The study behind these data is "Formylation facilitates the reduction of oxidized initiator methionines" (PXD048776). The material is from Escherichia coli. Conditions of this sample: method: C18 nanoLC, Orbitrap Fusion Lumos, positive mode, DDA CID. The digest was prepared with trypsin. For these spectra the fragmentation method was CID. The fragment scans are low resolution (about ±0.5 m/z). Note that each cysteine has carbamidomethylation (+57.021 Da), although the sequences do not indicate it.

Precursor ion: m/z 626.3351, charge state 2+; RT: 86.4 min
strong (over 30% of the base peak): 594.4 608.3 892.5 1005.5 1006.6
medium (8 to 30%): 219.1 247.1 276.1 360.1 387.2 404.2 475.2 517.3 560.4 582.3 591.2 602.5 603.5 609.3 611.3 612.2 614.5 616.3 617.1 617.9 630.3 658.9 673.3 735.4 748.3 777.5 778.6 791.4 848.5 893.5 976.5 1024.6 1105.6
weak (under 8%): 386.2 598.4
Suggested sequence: M(ox)VLDFLLQEK, very high
Modified residues: oxidation on M1 | Elemental formula: C57H94N12O17S | Precursor mass error: -1.9 ppm | Matched intensity: 61% | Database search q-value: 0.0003 | Source protein: Glutamate-pyruvate aminotransferase AlaA (alaA, P0A959) | Protein's organism: Escherichia coli | Order not shown by the fragments: M1-V2
Peak assignments: y(8) = 1005.5, y(7) = 892.5, y(8) M+1 = 1006.6, y(4) = 517.3, b(7) = 848.5, b(3) = 360.1, y(6) = 777.5, y(7) M+1 = 893.5, y(3) = 404.2, b(2) = 247.1, b(6) = 735.4, b(4) = 475.2, a(2) = 219.1, y(5) = 630.3, b(8) = 976.5, y(6) M+1 = 778.6, y(3)-17 = 387.2, y(2) = 276.1, b(9) = 1105.6, y(3)-18 = 386.2